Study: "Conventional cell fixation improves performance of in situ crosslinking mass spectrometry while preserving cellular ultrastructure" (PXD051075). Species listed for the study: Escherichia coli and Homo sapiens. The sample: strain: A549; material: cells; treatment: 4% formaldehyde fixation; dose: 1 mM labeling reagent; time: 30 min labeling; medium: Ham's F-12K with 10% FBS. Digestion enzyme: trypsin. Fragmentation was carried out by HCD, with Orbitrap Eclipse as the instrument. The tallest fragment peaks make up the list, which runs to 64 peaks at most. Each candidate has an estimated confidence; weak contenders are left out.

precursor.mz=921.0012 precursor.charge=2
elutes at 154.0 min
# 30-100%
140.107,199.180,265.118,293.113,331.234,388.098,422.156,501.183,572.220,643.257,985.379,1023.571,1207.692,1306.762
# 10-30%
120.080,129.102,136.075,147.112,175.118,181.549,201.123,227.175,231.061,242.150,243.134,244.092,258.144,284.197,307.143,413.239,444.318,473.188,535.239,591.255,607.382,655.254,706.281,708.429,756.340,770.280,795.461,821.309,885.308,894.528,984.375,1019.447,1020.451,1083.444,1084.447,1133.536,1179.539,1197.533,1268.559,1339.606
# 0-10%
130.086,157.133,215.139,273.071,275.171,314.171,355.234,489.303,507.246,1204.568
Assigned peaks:
| m/z | ion |
|---|---|
| 422.16 | b3 |
| 1207.69 | y9 |
| 293.11 | b2 |
| 1023.57 | y8 |
| 331.23 | y2 |
| 1306.76 | y10 |
| 265.12 | a2 |
| 795.46 | y6 |
| 894.53 | y7 |
| 136.08 | immonium Y |
| 535.24 | b4 |
| 129.10 | y1-H2O |
| 147.11 | y1 |
| 444.32 | y3 |
| 708.43 | y5 |
| 607.38 | y4 |
| 413.24 | internal-VK[Propionyl]E |
| 130.09 | y1-NH3 |
| 507.25 | a4 |
Possible sequences: {"YEEIVK[Propionyl]EVSTYIK[Propionyl]K": "90%"}
Modified residues: propionylation on K6 and propionylation on K13 | Error: +0.5 ppm | Explained intensity: 36% | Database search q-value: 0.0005 | Residues whose order the peaks leave open: Y1-E2